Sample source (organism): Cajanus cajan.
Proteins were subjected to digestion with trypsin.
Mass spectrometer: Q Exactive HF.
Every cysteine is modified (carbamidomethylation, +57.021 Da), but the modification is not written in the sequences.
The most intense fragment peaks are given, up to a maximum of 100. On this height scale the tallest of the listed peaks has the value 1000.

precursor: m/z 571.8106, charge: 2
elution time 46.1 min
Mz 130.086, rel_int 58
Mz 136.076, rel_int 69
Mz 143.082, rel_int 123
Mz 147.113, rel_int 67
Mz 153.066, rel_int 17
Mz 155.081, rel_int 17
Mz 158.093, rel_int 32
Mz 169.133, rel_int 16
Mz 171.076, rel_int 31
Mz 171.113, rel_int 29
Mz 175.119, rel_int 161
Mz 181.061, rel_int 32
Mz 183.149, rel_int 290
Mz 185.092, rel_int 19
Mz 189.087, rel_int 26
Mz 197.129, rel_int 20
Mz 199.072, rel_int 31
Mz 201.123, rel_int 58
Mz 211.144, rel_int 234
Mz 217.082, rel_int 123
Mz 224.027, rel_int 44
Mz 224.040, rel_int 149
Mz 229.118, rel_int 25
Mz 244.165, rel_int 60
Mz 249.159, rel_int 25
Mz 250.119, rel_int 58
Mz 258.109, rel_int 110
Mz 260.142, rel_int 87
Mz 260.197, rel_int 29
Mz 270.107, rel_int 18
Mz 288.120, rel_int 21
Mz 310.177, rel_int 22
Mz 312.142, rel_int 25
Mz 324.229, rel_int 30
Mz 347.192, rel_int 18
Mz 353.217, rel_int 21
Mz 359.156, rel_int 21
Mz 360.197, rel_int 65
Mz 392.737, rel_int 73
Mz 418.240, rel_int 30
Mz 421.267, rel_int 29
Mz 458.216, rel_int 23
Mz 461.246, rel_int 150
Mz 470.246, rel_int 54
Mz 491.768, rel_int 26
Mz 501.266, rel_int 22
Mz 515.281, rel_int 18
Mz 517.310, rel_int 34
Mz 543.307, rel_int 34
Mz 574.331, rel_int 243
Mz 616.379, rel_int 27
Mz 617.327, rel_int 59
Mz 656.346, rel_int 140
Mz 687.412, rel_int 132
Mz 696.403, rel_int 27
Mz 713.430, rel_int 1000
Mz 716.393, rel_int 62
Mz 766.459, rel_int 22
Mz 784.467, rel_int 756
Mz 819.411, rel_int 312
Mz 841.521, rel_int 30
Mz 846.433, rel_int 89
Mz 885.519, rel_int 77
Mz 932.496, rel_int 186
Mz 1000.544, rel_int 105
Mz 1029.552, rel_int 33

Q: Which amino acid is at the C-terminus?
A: R, arginine.

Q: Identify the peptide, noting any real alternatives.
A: AADTPLLTGQR (0.99)

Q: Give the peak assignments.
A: b2+ at 143.082 | y1-NH3+ at 158.093 | y1+ at 175.119 | b3+ at 258.109 | internal-ADT-H2O at 270.107 | internal-ADT at 288.120 | internal-PLL at 324.229 | b4+ at 359.156 | y3+ at 360.197 | y7++ at 392.737 | y4+ at 461.246 | y9-H2O++ at 491.768 | y5+ at 574.331 | y6+ at 687.412 | y7-H2O+ at 766.459 | y7+ at 784.467 | y8+ at 885.519 | y9+ at 1000.544

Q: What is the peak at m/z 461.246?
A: m/z 461.246, ion y4+, the last 4 residues (TGQR), charge 1+.

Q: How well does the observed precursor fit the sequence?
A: The deviation from the calculated m/z of 571.8118 is -2.2 ppm.